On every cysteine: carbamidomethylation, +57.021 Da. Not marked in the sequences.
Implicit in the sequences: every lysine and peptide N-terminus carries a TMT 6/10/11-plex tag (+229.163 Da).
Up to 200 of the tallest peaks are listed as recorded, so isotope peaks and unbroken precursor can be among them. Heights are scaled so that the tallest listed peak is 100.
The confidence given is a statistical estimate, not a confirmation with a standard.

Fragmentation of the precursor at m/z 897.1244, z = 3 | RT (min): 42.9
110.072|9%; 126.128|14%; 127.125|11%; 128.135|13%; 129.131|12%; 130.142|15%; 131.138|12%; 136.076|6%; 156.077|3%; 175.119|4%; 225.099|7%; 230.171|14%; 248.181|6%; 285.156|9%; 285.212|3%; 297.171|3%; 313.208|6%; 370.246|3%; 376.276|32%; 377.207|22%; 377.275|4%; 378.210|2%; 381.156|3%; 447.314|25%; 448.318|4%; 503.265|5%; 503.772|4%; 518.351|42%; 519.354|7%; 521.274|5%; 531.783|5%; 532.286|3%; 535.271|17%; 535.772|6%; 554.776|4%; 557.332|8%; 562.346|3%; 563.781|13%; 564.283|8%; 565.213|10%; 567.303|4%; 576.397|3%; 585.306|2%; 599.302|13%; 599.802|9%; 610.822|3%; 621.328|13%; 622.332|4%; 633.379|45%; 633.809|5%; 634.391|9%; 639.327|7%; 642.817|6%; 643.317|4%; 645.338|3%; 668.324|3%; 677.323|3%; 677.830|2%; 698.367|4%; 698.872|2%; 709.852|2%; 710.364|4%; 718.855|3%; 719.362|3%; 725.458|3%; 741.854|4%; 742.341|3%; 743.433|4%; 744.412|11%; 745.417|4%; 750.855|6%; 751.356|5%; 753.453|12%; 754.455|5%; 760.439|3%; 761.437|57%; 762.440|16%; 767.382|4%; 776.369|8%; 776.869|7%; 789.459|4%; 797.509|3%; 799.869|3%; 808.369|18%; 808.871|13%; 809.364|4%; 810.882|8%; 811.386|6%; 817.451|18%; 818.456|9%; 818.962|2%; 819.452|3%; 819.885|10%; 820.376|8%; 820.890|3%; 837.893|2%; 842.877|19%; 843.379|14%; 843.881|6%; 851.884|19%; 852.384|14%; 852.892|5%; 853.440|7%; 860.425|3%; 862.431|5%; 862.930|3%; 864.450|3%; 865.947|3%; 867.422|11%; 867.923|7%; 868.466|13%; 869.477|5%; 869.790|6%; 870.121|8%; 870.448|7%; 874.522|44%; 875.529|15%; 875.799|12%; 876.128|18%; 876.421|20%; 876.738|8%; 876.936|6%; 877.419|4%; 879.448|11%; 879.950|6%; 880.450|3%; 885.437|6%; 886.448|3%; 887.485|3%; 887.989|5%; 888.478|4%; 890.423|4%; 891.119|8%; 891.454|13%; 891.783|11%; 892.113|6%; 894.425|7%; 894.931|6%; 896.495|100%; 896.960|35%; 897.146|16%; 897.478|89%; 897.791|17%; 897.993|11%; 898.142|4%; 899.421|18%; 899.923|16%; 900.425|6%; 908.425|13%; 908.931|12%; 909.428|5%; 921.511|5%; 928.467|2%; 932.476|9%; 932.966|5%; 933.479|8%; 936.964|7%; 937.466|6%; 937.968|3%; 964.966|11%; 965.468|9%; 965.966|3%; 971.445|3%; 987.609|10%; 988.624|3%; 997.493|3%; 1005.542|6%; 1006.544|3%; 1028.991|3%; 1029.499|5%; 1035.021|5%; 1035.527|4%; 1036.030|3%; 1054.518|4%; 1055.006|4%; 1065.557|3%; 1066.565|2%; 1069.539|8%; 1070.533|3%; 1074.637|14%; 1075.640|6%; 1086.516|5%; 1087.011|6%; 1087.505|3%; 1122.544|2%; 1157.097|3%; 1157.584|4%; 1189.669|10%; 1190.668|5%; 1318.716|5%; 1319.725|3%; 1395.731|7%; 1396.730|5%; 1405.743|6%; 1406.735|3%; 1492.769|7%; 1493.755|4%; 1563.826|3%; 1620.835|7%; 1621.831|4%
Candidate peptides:
- M[+15.9949]PFPVN[+0.9840]HGASSEDSLLQDAAK, 99%
Modified residues: oxidation on M1 and deamidation on N6
Formula: C111[13C]8H187N27[15N]2O39S
Monoisotopic mass: 2688.3471 Da
Error: +1.6 ppm
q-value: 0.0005
Source protein: Ubiquitin carboxyl-terminal hydrolase isozyme L1 (Uchl1, Q00981)
Position in protein: 179-199
Taxon: Rattus norvegicus
Order not shown by the fragments: P2-F3, P4-V5
Peaks accounted for: 110.07 is H immonium | 126.13 is reporter ion | 127.13 is reporter ion | 128.14 is reporter ion | 129.13 is reporter ion | 130.14 is reporter ion | 131.14 is reporter ion | 230.17 is tag ion | 376.28 is y1 | 377.21 is b1 | 378.21 is b1+i | 381.16 is int. N[+0.9840]HGA | 447.31 is y2 | 448.32 is y2+i | 518.35 is y3 | 519.35 is y3+i | 535.27 is b7²⁺ | 535.77 is b7²⁺+i | 554.78 is b8-H2O²⁺ | 557.33 is b3-CH4SO | 563.78 is b8²⁺ | 564.28 is b8²⁺+i | 599.30 is b9²⁺ | 599.80 is b9²⁺+i | 621.33 is b3 | 622.33 is b3+i | 633.38 is y4 | 633.81 is b10-H2O²⁺ | 642.82 is b10²⁺ | 643.32 is b10²⁺+i | 677.32 is b11-H2O²⁺ | 677.83 is b11-H2O²⁺+i | 741.85 is b12-H2O²⁺ | 742.34 is b12-NH3²⁺ | 743.43 is y5-H2O | 744.41 is y5-NH3 | 745.42 is y5-NH3+i | 750.86 is b12²⁺ | 751.36 is b12²⁺+i | 753.45 is b5-CH4SO | 754.46 is b5-CH4SO+i | 761.44 is y5 | 762.44 is y5+i | 789.46 is a5 | 808.37 is b13²⁺ | 808.87 is b13²⁺+i | 817.45 is b5 | 818.46 is b5+i | 819.45 is b5+2i | 842.88 is b14-H2O²⁺ | 843.38 is b14-H2O²⁺+i | 843.88 is b14-H2O²⁺+2i | 851.88 is b14²⁺ | 852.38 is b14²⁺+i | 852.89 is b14²⁺+2i | 874.52 is y6 | 875.53 is y6+i | 879.45 is y15²⁺ | 879.95 is y15²⁺+i | 880.45 is y15²⁺+2i | 891.12 is parent-H2O³⁺ | 891.45 is parent-H2O³⁺+i | 891.78 is parent-H2O³⁺+2i | 892.11 is parent-H2O³⁺+3i | 899.42 is b15-H2O²⁺ | 899.92 is b15-H2O²⁺+i | 900.43 is b15-H2O²⁺+2i | 908.43 is b15²⁺ | 908.93 is b15²⁺+i | 909.43 is b15²⁺+2i | 932.48 is b6 | 933.48 is b6+i | 936.96 is y16²⁺ | 937.47 is y16²⁺+i | 937.97 is y16²⁺+2i | 964.97 is b16²⁺ | 965.47 is b16²⁺+i | 965.97 is b16²⁺+2i | 987.61 is y7 | 1005.54 is b7-CH4SO | 1006.54 is b7-CH4SO+i | 1028.99 is b17²⁺ | 1029.50 is b17²⁺+i | 1035.02 is y18²⁺ | 1035.53 is y18²⁺+i | 1036.03 is y18²⁺+2i | 1069.54 is b7 | 1074.64 is y8 | 1075.64 is y8+i | 1086.52 is b18²⁺ | 1087.01 is b18²⁺+i | 1087.51 is b18²⁺+2i | 1189.67 is y9 | 1190.67 is y9+i | 1318.72 is y10 | 1319.73 is y10+i | 1405.74 is y11 | 1406.74 is y11+i | 1492.77 is y12 | 1620.84 is y14 | 1621.83 is y14+i

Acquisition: Sampled organism(s): Rattus norvegicus. Sample details: material: adenohypophysis; multiplexed conditions: negative control and GnRH (gonadorelin) treated. The proteins underwent trypsin digestion. Peptides were fragmented with HCD and the spectra were recorded on Q Exactive HF.